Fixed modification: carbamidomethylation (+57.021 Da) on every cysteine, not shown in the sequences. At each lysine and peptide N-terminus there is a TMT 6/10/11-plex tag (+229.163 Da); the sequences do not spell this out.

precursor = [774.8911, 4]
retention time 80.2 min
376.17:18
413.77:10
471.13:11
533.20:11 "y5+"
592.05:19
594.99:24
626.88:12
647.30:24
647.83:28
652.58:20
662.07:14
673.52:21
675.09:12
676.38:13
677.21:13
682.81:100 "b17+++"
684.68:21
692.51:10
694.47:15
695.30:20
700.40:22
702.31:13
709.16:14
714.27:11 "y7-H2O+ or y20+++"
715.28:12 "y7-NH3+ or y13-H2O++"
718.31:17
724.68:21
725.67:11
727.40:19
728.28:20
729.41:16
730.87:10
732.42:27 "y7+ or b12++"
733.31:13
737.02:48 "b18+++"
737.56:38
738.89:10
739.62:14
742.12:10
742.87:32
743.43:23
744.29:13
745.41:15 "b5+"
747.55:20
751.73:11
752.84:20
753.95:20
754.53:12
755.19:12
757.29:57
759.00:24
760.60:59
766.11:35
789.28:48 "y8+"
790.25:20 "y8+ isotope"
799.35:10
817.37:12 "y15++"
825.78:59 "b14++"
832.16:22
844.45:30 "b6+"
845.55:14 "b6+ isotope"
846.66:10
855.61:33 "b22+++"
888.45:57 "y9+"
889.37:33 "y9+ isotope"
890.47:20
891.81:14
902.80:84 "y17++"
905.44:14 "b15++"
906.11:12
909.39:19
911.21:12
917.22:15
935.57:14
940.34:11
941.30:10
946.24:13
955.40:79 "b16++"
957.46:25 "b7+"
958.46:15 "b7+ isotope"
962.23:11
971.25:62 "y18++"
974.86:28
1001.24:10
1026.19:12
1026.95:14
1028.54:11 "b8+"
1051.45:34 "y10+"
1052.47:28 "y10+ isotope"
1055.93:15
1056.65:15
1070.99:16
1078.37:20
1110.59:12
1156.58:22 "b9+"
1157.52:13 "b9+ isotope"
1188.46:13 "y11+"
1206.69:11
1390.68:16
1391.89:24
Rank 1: EAVESVLAQHGLADCVHYVGQAVSGDR (99%)
Mods: only the fixed ones | Elemental formula: C129[13C]4H211N38[15N]O44S | Calculated mass: 3095.5297 Da | Explained intensity: 42% | Backbone bonds with an ion: 14 of 26 | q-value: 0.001 | Protein match: Phosphoribosylformylglycinamidine synthase (purL, Q8XA46) | Taxon: Escherichia coli | Order taken from the database: E1-S5, G11-L12, A13-D14, G20-A22, V23-R27

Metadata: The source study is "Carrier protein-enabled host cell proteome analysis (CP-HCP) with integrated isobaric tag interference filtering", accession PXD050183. The sample derives from Escherichia coli. Sample details: strain: DH5-alpha; material: cell lysate digest; medium: LB broth. The digesting enzyme was trypsin. The peptide ions were fragmented by CID; the mass spectrometer was Orbitrap Fusion. Fragments were measured at unit resolution, so match them within 0.5 m/z.